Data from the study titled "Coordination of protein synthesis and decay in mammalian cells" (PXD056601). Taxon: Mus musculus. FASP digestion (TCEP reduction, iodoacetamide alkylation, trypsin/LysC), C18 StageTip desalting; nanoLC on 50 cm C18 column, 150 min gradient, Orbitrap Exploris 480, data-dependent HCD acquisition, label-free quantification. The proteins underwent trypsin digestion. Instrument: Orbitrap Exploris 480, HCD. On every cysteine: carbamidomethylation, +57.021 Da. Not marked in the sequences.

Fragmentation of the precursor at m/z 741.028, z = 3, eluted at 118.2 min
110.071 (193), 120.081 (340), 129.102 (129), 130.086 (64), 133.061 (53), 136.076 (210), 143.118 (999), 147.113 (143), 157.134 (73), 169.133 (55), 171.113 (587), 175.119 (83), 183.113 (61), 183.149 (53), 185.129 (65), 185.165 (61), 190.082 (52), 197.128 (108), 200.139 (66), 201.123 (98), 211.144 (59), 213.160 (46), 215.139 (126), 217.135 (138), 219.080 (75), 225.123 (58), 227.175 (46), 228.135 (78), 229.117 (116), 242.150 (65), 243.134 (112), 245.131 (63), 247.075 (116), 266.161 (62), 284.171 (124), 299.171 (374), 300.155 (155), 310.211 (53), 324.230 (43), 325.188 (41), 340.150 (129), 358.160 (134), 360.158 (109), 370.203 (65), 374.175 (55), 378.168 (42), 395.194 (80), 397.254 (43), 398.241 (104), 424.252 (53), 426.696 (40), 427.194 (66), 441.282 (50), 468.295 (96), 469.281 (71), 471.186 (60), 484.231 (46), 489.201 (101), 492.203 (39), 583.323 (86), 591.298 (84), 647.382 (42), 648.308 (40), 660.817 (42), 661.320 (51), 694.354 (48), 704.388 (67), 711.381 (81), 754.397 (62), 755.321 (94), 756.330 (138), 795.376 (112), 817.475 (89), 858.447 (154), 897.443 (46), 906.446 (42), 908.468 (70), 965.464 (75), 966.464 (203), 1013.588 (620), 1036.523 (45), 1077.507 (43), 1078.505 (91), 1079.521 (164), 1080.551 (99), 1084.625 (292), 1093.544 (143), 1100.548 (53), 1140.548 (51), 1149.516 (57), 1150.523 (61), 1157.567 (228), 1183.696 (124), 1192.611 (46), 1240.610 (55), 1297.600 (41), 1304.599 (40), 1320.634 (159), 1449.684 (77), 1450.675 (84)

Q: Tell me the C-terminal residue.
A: Residue: lysine (K).

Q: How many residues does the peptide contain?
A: Peptide length = 19 residues.

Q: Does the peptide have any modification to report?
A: The answer is no.

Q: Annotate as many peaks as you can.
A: 147.11: y1; 284.17: y2; 397.25: y3; 468.30: y4; 583.32: y5; 711.38: y6; 858.45: y7; 1100.55: y9; 1157.57: y10; 1320.63: y11; 660.82: y11^2; 1449.68: y12; 171.11: b2; 300.16: b3; 129.10: y1-H2O; 130.09: y1-NH3; 266.16: y2-H2O; 694.35: y6-NH3; 1140.55: y10-NH3; 143.12: a2; 340.15: int. ELD-H2O; 358.16: int. ELD; 360.16: int. LDM; 374.18: int. MLE; 489.20: int. ELDM; 110.07: imm. H; 120.08: imm. F; 136.08: imm. Y; 661.32: y11^2+i; 1450.68: y12+i

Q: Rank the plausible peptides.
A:
1. AVELDMLEYGNQFQDALHK [secure]
Probably mixed in: GLQVAPVLLSDELK, charge 2, m/z 741.43; its peaks: 299.17: b3; 398.24: b4; 591.30: y5; 1013.59: y9; 1084.63: y10; 1183.70: y11